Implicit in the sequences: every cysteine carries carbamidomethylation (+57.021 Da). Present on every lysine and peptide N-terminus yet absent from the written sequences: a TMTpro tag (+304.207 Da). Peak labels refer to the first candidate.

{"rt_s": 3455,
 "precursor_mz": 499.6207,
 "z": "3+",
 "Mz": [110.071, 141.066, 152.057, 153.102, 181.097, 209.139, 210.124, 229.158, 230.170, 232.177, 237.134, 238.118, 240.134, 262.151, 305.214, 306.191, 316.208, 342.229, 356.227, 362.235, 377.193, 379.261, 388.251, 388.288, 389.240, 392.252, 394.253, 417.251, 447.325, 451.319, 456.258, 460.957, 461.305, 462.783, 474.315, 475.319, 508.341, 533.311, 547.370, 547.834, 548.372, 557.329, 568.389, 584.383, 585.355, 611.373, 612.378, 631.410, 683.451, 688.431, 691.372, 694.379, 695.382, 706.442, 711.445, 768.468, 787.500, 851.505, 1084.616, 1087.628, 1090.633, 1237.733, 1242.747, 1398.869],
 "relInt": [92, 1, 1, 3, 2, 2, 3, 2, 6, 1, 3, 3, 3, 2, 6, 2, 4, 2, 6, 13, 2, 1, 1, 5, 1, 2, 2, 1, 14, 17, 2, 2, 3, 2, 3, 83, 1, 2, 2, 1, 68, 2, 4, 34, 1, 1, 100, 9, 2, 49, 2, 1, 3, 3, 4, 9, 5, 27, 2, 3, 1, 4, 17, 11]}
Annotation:
451.319,y1
548.372,y2
362.235,b1
475.319,b2
612.378,b3
711.445,b4
356.227,b4(2+)
768.468,b5
631.410,y3-98
316.208,y3-98(2+)
688.431,y4-98
787.500,y5-98
394.253,y5-98(2+)
462.783,y6-98(2+)
851.505,b6-98
447.325,a2
584.383,a3
683.451,a4
209.139,HV-28 internal
237.134,HV internal
110.071,Imm-H
305.214,cleaved tag
Hits:
  GLHVGT(ph)PK	0.99
PTMs: phosphorylation on T6
Precursor error: -0.4 ppm
Matched intensity: 82%
Backbone bonds with an ion: 7 of 7
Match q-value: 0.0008
Source protein: AP-3 complex subunit beta (Ap3b2, A0ABK0LE23)
Position in protein: 948-955
Residues whose order the peaks leave open: none

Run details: The analysed material came from Rattus norvegicus. The sample: material: hippocampus; time: young adult (8 weeks old at start); extract: phosphopeptide enrichment; tmt mix: ethanol gavage and water gavage rats; fraction: 10. Proteolysis: trypsin. The mass spectrometer was Q Exactive HF.